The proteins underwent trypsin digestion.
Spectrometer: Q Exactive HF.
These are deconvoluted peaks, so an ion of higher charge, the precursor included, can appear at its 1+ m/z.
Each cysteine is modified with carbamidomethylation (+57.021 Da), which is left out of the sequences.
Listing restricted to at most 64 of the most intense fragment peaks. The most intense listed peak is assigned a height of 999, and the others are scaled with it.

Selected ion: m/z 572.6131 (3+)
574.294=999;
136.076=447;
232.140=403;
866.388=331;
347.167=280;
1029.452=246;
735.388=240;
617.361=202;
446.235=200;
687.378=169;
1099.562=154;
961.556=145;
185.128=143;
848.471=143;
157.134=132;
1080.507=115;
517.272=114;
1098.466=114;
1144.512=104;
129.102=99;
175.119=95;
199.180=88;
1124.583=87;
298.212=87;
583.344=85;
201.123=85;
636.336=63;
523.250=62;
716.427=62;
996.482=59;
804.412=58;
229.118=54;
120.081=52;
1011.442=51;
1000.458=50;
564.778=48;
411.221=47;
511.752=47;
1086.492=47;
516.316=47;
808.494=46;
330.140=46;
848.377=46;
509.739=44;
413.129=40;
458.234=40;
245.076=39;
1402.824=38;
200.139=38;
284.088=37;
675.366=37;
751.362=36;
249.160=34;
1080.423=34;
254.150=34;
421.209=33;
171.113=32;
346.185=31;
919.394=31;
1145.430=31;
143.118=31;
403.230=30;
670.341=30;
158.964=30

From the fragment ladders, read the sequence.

A precursor at m/z 572.6131 with charge 3+ means a neutral mass of 1714.817 Da.

The y series goes from the C-terminus, and its starting value is water plus a proton (19.018):
y1 175.119: +156.101 = R
y2 232.140: +57.021 = G
y3 347.167: +115.027 = possibly D
y4 446.235: +99.068 = V
y5 517.272: +71.037 = A
y6 574.294: +57.022 = G
y7 687.378: +113.084 = L/I
Between the last y ion and the whole peptide (MH+): 1028.45 = an open gap

Start at 1.007 (a proton) and follow the b series from the N-terminus:
b? 523.250: +522.243 = an open gap
b? 636.336: +113.086 = L/I
b? 751.362: +115.026 = D
b? 866.388: +115.026 = D
b? 1029.452: +163.064 = Y

From these steps alone: [522.243]LDDYLGAV[115.027]GR. L = Leu or Ile.

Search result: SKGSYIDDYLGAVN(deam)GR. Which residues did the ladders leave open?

522.243 = SKGSY (calculated 522.244)
115.027 = N(deam) (calculated 115.027)
Calculated mass 1714.816 Da; observed 1714.817 Da.

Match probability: 99%
Peak labels:
- 175.119: y1+
- 232.140: y2+
- 347.167: y3+
- 446.235: y4+
- 517.272: y5+
- 574.294: y6+
- 687.378: y7+
- 523.250: b5+
- 636.336: b6+
- 751.362: b7+
- 866.388: b8+
- 1029.452: b9+
- 330.140: y3-NH3+
- 848.377: b8-H2O+
- 1011.442: b9-H2O+
- 143.118: internal LG-CO
- 171.113: internal LG
- 201.123: internal ID-CO
- 229.118: internal ID
- 421.209: internal GSYI
- 136.076: imm(Y)